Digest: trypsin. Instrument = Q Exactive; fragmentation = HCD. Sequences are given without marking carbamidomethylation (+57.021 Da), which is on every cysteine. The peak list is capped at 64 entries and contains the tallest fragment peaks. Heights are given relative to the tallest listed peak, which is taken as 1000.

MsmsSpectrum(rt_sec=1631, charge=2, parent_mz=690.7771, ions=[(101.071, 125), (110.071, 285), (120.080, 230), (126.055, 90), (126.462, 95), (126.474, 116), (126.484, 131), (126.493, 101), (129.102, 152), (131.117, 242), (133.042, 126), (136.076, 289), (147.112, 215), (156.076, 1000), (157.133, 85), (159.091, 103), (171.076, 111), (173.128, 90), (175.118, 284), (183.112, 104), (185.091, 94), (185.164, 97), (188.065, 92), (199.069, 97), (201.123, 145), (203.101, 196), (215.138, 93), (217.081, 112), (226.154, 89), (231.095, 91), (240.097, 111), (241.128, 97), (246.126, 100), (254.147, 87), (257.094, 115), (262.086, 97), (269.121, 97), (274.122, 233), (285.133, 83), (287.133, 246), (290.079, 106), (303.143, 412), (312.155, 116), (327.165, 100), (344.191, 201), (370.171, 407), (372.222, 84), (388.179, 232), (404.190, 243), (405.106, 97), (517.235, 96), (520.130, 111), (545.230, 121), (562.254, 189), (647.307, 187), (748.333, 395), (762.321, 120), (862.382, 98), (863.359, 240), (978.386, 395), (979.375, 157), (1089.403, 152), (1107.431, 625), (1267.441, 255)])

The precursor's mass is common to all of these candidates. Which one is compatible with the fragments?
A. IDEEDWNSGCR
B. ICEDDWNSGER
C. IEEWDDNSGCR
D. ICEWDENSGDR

B fits best.

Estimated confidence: 99%
What each peak is: 133.042 imm(C(cam)) | 159.091 imm(W) | 175.118 y1 | 246.126 a2 | 274.122 b2 | 287.133 y2-17 | 405.106 CED internal | 520.130 CEDD internal | 545.230 y5-17 | 562.254 y5 | 748.333 y6 | 863.359 y7 | 978.386 y8 | 1107.431 y9